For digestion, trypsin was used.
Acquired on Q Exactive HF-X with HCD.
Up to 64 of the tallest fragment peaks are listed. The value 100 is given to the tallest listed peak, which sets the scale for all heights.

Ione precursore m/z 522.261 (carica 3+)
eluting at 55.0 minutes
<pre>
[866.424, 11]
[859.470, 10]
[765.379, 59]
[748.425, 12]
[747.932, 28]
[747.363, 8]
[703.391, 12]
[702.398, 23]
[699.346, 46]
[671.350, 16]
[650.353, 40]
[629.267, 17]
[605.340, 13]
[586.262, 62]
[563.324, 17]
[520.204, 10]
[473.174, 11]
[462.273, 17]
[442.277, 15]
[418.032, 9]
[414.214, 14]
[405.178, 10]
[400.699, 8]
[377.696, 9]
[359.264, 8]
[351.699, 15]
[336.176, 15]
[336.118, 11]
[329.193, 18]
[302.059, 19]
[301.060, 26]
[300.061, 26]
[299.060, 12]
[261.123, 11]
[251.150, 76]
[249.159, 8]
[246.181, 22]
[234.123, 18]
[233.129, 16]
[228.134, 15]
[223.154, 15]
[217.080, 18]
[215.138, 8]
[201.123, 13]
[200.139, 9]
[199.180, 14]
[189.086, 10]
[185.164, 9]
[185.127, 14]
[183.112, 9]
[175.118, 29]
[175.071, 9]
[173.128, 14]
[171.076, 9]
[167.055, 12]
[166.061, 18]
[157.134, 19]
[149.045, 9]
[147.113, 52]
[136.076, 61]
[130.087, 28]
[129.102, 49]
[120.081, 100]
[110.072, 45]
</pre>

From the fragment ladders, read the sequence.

Converting the precursor at m/z 522.261 (3+) to neutral mass gives 1563.761 Da.

From the C-terminus, the y series, with water plus one proton (19.018) as its origin:
y1 147.113: +128.095 = K
y2 246.181: +99.068 = V
y3 359.264: +113.083 = L/I
y4 462.273: +103.009 = C
y5 563.324: +101.051 = T
y6 650.353: +87.029 = S
y7 765.379: +115.026 = D
y8 866.424: +101.045 = T
Mass difference, last y ion to MH+: 698.34 = a gap, left open

The b series is read from the N-terminus and starts from a proton (1.007):
b2 251.150: +250.143 = a gap that may be H + L/I (this step gives no order)
b3 414.214: +163.064 = Y
b5 586.262: +172.048 = a gap that may be D + G (this step gives no order)
b6 699.346: +113.084 = L/I

These steps get as far as <250.143>Y<172.048>LTDSTCLVK, leaving the gaps open. L is written for L/I.

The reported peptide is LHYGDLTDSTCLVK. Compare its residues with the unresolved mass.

LH accounts for the 250.143 gap (calc. 250.143).
GD accounts for the 172.048 gap (calc. 172.048).
Peptide mass: 1563.760 Da (calculated).

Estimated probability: 99%
Marked peaks:
147.113 → y1 +K
246.181 → y2 +V
359.264 → y3 +L
462.273 → y4 +C
563.324 → y5 +T
650.353 → y6 +S
765.379 → y7 +D
866.424 → y8 +T
251.150 → b2 +LH
414.214 → b3 +Y
586.262 → b5 +GD
699.346 → b6 +L
400.699 → b7++ +T
129.102 → y1-H2O
130.087 → y1-NH3
747.363 → y7-H2O
223.154 → a2
671.350 → a6
171.076 → ST-H2O internal
189.086 → ST internal
215.138 → LT internal
217.080 → TD internal
336.118 → YGD internal
405.178 → STCL internal
473.174 → HYGD internal
110.072 → imm H
136.076 → imm Y